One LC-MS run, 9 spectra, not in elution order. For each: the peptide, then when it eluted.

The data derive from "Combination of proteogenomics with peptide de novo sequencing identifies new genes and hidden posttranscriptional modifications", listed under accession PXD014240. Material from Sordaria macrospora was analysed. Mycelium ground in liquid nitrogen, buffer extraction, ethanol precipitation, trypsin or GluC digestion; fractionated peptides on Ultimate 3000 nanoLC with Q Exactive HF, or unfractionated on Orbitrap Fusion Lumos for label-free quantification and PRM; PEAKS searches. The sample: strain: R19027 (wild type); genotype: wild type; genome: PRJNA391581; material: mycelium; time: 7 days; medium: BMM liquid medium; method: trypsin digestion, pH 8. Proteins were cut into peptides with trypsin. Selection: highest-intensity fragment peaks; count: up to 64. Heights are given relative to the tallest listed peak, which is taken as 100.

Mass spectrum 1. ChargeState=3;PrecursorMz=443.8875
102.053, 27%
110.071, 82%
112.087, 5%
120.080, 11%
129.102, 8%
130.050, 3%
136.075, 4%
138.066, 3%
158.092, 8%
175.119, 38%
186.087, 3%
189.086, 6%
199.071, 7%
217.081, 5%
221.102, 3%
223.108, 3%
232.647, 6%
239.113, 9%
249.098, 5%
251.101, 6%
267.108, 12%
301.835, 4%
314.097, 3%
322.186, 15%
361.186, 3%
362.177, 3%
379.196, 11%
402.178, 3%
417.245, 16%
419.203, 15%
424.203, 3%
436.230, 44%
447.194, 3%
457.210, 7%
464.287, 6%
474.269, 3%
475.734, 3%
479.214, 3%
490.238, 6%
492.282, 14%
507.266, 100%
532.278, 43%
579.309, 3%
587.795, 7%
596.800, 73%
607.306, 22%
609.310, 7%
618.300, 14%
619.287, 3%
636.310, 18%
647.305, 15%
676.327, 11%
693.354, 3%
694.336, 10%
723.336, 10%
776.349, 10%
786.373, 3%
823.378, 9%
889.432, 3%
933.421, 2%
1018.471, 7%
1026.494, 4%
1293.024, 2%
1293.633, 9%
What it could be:
  HELFRDDLER, 0.90
Peaks accounted for:
  110.071 H immonium
  112.087 R-NH3 immonium
  120.080 F immonium
  158.092 y1-NH3
  175.119 y1
  239.113 a2
  249.098 b2-H2O
  267.108 b2
  362.177 b3-H2O
  417.245 y3
  419.203 internal FRD
  457.210 b7++
  475.734 y7++
  532.278 y4
  587.795 y9-H2O++
  596.800 y9++
  647.305 y5
  786.373 y6-NH3
  1026.494 b8
Recorded at 22.2 min

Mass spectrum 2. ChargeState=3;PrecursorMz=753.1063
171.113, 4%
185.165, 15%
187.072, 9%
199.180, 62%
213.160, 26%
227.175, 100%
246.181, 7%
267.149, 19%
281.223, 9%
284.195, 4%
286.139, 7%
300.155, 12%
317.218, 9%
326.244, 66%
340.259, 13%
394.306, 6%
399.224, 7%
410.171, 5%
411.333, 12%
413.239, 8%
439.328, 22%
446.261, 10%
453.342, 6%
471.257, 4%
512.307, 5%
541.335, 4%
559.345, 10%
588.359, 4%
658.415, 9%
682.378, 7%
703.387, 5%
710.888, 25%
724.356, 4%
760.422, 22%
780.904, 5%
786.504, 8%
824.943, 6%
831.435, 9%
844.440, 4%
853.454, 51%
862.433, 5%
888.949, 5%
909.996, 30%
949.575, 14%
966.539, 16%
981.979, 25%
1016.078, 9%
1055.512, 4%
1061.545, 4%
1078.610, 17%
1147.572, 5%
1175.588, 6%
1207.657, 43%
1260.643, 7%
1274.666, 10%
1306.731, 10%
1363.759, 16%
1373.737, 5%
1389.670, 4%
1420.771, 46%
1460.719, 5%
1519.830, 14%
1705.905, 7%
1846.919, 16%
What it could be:
  ILVLLGEVGGVEEYKVIEAVK, 0.99
Peaks accounted for:
  171.113 internal LG
  185.165 internal LV-CO
  187.072 internal GE
  199.180 a2
  213.160 internal LV
  227.175 b2
  246.181 y2
  284.195 internal LLG
  286.139 internal GEV
  300.155 internal LGE
  317.218 y3
  326.244 b3
  399.224 internal LGEV
  411.333 a4
  413.239 internal LLGE
  439.328 b4
  446.261 y4
  541.335 y5-H2O
  559.345 y5
  658.415 y6
  682.378 y12++
  710.888 y13++
  760.422 y14++
  786.504 y7
  824.943 y15++
  853.454 y16++
  909.996 y17++
  949.575 y8
  966.539 y18++
  1016.078 y19++
  1078.610 y9
  1207.657 y10
  1306.731 y11
  1363.759 y12
  1420.771 y13
  1519.830 y14
  1705.905 y16
Recorded at 83.9 min

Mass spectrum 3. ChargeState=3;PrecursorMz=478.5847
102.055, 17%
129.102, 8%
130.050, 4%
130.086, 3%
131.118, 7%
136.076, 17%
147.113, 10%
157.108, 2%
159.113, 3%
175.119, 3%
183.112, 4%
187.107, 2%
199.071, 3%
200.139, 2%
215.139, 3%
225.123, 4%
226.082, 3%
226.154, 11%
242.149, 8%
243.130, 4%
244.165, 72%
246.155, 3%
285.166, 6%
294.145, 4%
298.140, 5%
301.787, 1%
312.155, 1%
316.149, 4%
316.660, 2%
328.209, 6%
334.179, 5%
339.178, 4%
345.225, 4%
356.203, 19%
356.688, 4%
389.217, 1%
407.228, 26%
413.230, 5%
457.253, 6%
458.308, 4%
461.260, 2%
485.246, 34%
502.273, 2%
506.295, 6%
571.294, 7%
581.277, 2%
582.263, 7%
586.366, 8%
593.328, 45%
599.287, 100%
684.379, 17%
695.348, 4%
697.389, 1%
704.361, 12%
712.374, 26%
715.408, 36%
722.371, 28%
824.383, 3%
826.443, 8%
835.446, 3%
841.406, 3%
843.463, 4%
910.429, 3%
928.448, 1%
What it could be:
  RQAENLESVYPK, 0.99
Peaks accounted for:
  102.055 E immonium
  129.102 y1-H2O
  130.086 y1-NH3
  136.076 Y immonium
  147.113 y1
  159.113 internal SV-CO
  187.107 internal SV
  226.154 y2-H2O
  243.130 b4++
  244.165 y2
  285.166 b2
  298.140 internal ESV-H2O
  316.149 internal ESV
  328.209 a3
  339.178 b3-NH3
  356.203 b3
  356.688 b6++
  389.217 y3-H2O
  407.228 y3
  457.253 a4
  485.246 b4
  506.295 y4
  571.294 a5
  581.277 b5-H2O
  582.263 b5-NH3
  593.328 y5
  599.287 b5
  684.379 a6
  695.348 b6-NH3
  704.361 y6-H2O
  712.374 b6
  722.371 y6
  824.383 b7-NH3
  835.446 y7
  841.406 b7
  910.429 b8-H2O
  928.448 b8
Likely interfering peptide: LQEQLVAR (2+), giving y1 175.119, b2 242.149, y2 246.155, y3 345.225, y4 458.308, y5 586.366, y6 715.408, y7 843.463
Recorded at 20.7 min

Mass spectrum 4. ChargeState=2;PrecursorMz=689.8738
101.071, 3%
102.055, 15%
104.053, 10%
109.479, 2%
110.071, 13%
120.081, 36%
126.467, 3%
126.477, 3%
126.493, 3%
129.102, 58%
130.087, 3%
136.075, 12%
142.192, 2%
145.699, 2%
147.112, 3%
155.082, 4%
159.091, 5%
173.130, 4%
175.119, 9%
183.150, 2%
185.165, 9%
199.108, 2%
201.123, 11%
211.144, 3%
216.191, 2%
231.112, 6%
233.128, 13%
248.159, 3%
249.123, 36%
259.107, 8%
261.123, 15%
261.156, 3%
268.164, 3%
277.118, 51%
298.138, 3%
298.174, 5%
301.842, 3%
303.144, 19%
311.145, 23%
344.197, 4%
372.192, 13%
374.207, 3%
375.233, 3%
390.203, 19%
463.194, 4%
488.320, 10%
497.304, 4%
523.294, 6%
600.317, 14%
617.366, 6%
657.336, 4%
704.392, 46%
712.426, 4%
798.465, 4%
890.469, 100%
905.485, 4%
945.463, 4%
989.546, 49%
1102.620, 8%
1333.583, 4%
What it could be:
  EFIVWSEIISR, 0.99
Peaks accounted for:
  102.055 a1
  120.081 F immonium
  159.091 W immonium
  173.130 internal IS-CO
  175.119 y1
  201.123 internal IS
  249.123 a2
  259.107 b2-H2O
  277.118 b2
  372.192 b3-H2O
  375.233 y3
  390.203 b3
  488.320 y4
  617.366 y5
  657.336 b5-H2O
  704.392 y6
  890.469 y7
  989.546 y8
  1102.620 y9
Recorded at 83.7 min

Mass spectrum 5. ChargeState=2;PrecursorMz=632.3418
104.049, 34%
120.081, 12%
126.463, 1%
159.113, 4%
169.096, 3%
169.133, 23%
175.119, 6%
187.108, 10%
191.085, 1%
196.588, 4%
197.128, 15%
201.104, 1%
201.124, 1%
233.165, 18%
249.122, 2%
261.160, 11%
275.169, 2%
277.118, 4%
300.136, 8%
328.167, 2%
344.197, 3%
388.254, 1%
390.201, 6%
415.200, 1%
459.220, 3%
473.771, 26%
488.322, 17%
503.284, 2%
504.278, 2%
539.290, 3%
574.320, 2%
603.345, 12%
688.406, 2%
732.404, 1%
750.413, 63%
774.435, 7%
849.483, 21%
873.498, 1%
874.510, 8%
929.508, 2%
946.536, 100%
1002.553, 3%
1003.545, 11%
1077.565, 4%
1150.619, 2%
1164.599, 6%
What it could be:
  VSMPVFDTVIR, 0.99
Peaks accounted for:
  120.081 F immonium
  159.113 a2
  169.096 b2-H2O
  169.133 internal PV-CO
  175.119 y1
  187.108 b2
  197.128 internal PV
  201.124 internal TV
  300.136 b3-H2O
  328.167 internal MPV
  344.197 internal PVF
  415.200 b4
  459.220 internal PVFD
  473.771 y8++
  488.322 y4
  539.290 y9++
  603.345 y5
  732.404 y6-H2O
  750.413 y6
  849.483 y7
  929.508 y8-NH3
  946.536 y8
  1077.565 y9
  1164.599 y10
Likely interfering peptide: IFEVSLADLQK (2+), giving b2 261.160, y2 275.169, y3 388.254, b3 390.201, y4 503.284, y5 574.320, y7 774.435, y8 873.498
Recorded at 68.4 min

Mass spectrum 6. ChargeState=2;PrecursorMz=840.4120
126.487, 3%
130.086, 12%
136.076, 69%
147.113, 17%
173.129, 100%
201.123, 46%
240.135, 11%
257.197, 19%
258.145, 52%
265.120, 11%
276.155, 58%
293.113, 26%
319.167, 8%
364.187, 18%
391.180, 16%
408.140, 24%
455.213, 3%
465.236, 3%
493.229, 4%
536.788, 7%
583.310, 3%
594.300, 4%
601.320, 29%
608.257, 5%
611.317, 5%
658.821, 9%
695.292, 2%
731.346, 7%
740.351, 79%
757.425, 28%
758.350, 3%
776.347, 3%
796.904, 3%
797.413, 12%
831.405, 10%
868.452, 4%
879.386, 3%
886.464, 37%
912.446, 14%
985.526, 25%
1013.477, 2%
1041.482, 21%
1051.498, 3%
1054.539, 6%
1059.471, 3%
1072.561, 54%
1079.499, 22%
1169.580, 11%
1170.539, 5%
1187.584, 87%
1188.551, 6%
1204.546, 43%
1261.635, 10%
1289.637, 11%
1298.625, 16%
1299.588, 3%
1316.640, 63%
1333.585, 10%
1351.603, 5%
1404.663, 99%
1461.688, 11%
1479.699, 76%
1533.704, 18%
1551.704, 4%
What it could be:
  SIYEDSVERPLDEK, 0.99
Peaks accounted for:
  130.086 y1-NH3
  136.076 Y immonium
  147.113 y1
  173.129 a2
  201.123 b2
  258.145 y2-H2O
  265.120 internal YE-CO
  276.155 y2
  293.113 internal YE
  364.187 b3
  391.180 y3
  408.140 internal YED
  455.213 internal PLDE
  465.236 a4
  493.229 b4
  536.788 y9++
  583.310 y5-H2O
  594.300 y10++
  601.320 y5
  608.257 b5
  658.821 y11++
  695.292 b6
  731.346 y12-H2O++
  740.351 y12++
  757.425 y6
  758.350 b13-H2O++
  776.347 b7-H2O
  831.405 p-H2O++
  868.452 y7-H2O
  886.464 y7
  985.526 y8
  1072.561 y9
  1079.499 b9
  1169.580 y10-H2O
  1187.584 y10
  1289.637 b11
  1298.625 y11-H2O
  1316.640 y11
  1404.663 b12
  1461.688 y12-H2O
  1479.699 y12
  1533.704 b13
Recorded at 32.5 min

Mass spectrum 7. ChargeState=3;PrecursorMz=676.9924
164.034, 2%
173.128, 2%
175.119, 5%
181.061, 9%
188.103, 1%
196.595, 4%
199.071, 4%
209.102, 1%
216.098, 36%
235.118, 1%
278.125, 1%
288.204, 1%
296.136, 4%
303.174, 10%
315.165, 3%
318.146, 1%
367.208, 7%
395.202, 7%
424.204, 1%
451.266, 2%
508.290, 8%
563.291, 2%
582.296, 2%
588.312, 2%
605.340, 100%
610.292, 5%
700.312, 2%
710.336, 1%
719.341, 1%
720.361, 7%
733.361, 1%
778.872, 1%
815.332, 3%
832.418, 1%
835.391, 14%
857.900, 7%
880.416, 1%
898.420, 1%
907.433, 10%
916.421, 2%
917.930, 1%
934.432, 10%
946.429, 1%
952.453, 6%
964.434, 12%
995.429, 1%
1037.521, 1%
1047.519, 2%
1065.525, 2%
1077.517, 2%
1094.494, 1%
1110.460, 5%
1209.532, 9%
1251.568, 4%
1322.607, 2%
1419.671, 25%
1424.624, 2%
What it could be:
  SQVSAHPASSLEDDPGYLR, 0.99
Peaks accounted for:
  175.119 y1
  188.103 a2
  199.071 b2-NH3
  209.102 internal AH
  216.098 b2
  235.118 internal HP
  278.125 internal SAH-H2O
  288.204 y2
  296.136 internal SAH
  303.174 y5++
  315.165 b3
  318.146 internal PGY
  395.202 internal VSAH
  424.204 b9-H2O++
  451.266 y3
  508.290 y4
  582.296 a6
  588.312 y5-NH3
  605.340 y5
  610.292 b6
  710.336 y13++
  720.361 y6
  778.872 y14++
  835.391 y7
  857.900 y16++
  898.420 y17-H2O++
  907.433 y17++
  934.432 b10-H2O
  946.429 y8-H2O
  952.453 b10
  964.434 y8
  1047.519 b11-H2O
  1065.525 b11
  1077.517 y9
  1251.568 y11
  1322.607 y12
  1419.671 y13
  1424.624 b14
Recorded at 34.7 min

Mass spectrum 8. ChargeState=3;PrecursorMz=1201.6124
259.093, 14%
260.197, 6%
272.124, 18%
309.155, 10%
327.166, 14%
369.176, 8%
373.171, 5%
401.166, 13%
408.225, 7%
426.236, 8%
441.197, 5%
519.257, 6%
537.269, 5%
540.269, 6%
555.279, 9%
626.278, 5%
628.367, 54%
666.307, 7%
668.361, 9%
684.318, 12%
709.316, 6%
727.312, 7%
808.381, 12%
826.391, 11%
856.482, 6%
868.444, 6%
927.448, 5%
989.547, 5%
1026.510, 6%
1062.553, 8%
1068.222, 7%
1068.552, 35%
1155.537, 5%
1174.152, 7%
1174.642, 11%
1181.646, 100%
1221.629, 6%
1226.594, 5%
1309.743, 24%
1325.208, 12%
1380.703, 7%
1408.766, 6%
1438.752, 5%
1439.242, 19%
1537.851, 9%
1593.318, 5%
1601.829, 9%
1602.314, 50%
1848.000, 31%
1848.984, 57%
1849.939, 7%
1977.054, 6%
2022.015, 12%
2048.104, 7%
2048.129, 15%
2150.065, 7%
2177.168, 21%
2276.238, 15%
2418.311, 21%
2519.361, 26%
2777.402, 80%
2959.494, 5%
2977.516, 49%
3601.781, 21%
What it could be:
  AAEEPQTVEETAAVEAKPVDEVKPVEEVPAAELK, 0.99
Peaks accounted for:
  259.093 internal EE
  260.197 y2
  272.124 b3
  309.155 internal PQT-H2O
  327.166 internal PQT
  369.176 internal PAAE
  373.171 a4
  401.166 b4
  426.236 internal PQTV
  441.197 internal PVDE
  540.269 internal PVDEV
  555.279 internal PQTVE
  626.278 b6
  628.367 y6
  668.361 internal PVDEVK
  684.318 internal PQTVEE
  709.316 b7-H2O
  727.312 b7
  808.381 b8-H2O
  826.391 b8
  856.482 y8
  1174.152 y22++
  1181.646 y11
  1309.743 y12
  1380.703 y26-NH3++
  1438.752 y27++
  1537.851 y14
  1593.318 y30-NH3++
  1601.829 y30++
  1848.984 y17
  1977.054 y18
  2048.129 y19
  2177.168 y20
  2276.238 y21
  2418.311 y23
  2519.361 y24
  2777.402 y26
  2959.494 y28-H2O
  2977.516 y28
Recorded at 55.9 min

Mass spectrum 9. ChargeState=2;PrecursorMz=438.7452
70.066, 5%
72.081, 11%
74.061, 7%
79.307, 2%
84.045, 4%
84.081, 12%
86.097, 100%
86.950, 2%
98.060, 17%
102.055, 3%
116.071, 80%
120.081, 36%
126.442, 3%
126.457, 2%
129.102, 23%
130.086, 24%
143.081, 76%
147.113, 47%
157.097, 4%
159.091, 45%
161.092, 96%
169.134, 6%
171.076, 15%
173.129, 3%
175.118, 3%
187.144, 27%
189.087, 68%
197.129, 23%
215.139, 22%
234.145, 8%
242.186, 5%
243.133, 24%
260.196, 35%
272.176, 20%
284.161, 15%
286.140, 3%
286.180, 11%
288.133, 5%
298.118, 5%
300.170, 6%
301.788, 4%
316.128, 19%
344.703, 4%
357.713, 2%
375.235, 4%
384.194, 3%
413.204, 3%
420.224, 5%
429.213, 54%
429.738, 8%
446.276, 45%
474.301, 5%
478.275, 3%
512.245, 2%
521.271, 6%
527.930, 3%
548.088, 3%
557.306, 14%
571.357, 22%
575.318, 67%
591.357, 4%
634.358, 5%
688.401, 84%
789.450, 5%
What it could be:
  STLEWIK, 0.99
Peaks accounted for:
  74.061 T immonium
  84.045 E-H2O immonium
  84.081 K-NH3 immonium
  86.097 L/I immonium
  102.055 E immonium
  129.102 y1-H2O
  130.086 y1-NH3
  147.113 y1
  159.091 W immonium
  161.092 a2
  171.076 b2-H2O
  187.144 internal TL-CO
  189.087 b2
  197.129 internal TL-H2O
  215.139 internal TL
  242.186 y2-H2O
  243.133 internal LE
  260.196 y2
  272.176 internal WI-CO
  284.161 b3-H2O
  288.133 internal EW-CO
  298.118 internal EW-H2O
  300.170 internal WI
  316.128 internal EW
  344.703 y5++
  413.204 b4-H2O
  429.213 internal LEW
  429.738 p-H2O++
  446.276 y3
  557.306 y4-H2O
  575.318 y4
  688.401 y5
  789.450 y6
Recorded at 40.4 min